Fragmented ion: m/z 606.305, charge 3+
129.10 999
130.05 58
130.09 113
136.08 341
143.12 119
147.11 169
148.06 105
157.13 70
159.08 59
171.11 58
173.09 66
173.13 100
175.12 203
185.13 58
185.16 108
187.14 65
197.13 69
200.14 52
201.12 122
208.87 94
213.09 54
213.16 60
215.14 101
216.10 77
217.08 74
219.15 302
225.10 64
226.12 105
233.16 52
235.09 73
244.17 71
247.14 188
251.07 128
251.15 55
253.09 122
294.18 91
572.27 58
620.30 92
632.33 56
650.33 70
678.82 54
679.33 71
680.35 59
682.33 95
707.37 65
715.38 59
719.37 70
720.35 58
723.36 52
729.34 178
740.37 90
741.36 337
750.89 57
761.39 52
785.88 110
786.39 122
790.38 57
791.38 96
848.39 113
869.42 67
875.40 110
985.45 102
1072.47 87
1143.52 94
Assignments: 147.11 [y1+], 294.18 [y2+], 620.30 [y5+], 791.38 [y7+], 848.39 [y8+], 985.45 [y9+], 1072.47 [y10+], 1143.52 [y11+], 572.27 [y11++], 678.82 [y13++], 729.34 [y14++], 785.88 [y15++], 247.14 [b2+], 129.10 [y1-H2O+], 130.09 [y1-NH3+], 219.15 [a2+]
Suggested sequence: VFITNVASHGGNPNDFK
Assignment confidence: 0.99
Calculated mass: 1815.8904 Da | Matched intensity: 40% | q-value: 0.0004 | Observed mass: 1815.893 Da | Stretches of unproven order: V1-F2, N5-V6, G11-N12, P13-D15

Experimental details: Sample source (organism): Pocillopora acuta. The sample: material: whole larvae (pool of 10); time: planula larva. The digest was prepared with trypsin. The measurements used Q Exactive HF as the mass spectrometer and HCD for fragmentation.